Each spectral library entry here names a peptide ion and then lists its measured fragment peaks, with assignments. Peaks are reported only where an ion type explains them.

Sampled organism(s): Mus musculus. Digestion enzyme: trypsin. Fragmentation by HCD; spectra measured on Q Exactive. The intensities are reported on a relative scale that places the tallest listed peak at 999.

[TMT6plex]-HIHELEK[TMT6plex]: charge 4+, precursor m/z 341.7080
617.372 <52> [b3]
505.318 <111> [y2]
487.307 <194> [y2-H2O]
480.313 <559> [b2]
452.318 <94> [a2]
430.252 <42> [b5++]
376.275 <648> [y1]
373.711 <309> [b4++]
367.229 <585> [b1]
359.249 <34> [y1-NH3]
339.234 <90> [a1]
309.189 <404> [b3++]
300.184 <32> [b3-H2O++]
267.109 <43> [int. HE]
251.150 <44> [int. IH]
249.098 <81> [int. HE-H2O]
244.157 <28> [y2-H2O++]
230.170 <467> [tag ion]
223.155 <48> [int. IH-CO]
184.118 <32> [b1++]
110.072 <999> [imm H]
102.055 <336> [imm E]
Confidence: near certain